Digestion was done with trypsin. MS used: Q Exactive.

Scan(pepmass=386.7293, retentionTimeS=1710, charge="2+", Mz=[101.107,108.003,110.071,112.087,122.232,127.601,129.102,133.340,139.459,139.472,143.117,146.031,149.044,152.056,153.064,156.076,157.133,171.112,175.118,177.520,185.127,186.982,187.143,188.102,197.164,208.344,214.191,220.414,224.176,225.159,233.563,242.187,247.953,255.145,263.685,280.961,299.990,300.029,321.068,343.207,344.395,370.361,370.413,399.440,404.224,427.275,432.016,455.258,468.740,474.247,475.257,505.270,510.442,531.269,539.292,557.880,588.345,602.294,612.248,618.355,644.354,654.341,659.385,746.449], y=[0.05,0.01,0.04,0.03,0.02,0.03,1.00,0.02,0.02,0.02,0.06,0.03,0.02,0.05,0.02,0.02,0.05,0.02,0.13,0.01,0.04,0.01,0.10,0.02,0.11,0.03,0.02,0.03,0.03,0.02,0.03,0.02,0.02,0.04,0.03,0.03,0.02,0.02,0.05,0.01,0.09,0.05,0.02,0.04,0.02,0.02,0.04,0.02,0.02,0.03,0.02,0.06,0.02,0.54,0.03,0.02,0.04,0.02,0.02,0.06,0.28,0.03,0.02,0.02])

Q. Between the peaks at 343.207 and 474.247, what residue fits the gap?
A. The peaks are 131.040 apart, matching methionine (M) with residue mass 131.040.

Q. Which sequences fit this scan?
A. KLGMAPR, probability 0.99

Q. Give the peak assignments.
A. 175.118 is y1 | 343.207 is y3 | 474.247 is y4 | 531.269 is y5 | 644.354 is y6 | 242.187 is b2 | 255.145 is y2-NH3 | 224.176 is b2-H2O | 225.159 is b2-NH3 | 101.107 is a1 | 214.191 is a2 | 112.087 is imm. R-NH3
Probable co-eluting peptide: AKTIKITQTR, 3+, precursor 387.24. Ions: 404.224 is y3 | 505.270 is y4 | 618.355 is y5 | 746.449 is y6